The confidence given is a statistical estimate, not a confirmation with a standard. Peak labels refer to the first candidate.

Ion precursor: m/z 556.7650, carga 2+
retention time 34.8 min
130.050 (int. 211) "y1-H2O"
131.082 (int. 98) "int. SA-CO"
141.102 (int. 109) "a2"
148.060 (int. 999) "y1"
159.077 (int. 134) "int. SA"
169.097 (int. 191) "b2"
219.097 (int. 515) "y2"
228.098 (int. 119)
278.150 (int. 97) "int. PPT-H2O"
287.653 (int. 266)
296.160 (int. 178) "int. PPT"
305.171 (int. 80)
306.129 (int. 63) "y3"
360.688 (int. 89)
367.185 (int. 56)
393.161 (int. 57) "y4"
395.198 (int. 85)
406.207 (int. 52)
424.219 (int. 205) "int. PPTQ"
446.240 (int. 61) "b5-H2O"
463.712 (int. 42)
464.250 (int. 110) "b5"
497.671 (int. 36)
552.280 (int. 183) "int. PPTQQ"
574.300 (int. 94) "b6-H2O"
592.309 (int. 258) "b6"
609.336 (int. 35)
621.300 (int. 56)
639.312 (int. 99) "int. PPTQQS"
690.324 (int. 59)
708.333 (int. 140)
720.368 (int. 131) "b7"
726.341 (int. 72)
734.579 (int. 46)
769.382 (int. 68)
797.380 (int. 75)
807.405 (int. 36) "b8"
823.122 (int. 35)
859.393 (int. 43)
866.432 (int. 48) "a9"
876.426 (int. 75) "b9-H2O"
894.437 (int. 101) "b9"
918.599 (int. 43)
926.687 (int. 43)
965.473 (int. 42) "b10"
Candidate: PAPPTQQSSAE, probability 99%
Formula: C46H73N13O19 | Monoisotopic mass: 1111.5146 Da | Error: +0.8 ppm | Share of listed intensity explained: 73% | Bond coverage: 7 of 10 | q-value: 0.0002 | Protein's organism: Homo sapiens | Observed mass: 1111.515 Da | Termini: one end was not made by the enzyme | Order taken from the database: P1-A2, P3-T5

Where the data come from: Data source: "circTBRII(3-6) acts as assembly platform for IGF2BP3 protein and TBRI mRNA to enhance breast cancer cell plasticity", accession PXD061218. This sample is of Homo sapiens origin. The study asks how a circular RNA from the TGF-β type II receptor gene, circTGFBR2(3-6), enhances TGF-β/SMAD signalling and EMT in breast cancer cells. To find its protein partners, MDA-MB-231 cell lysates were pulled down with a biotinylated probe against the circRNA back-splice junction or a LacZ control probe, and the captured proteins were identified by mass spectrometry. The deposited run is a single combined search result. The sample: strain: MDA-MB-231; material: cell lysate; extract: RNA pull-down with biotinylated antisense probe, on-bead tryptic digest. The peptides come from proteins digested with trypsin. The fragmentation method was HCD, and the measurements were made on Orbitrap Exploris 480.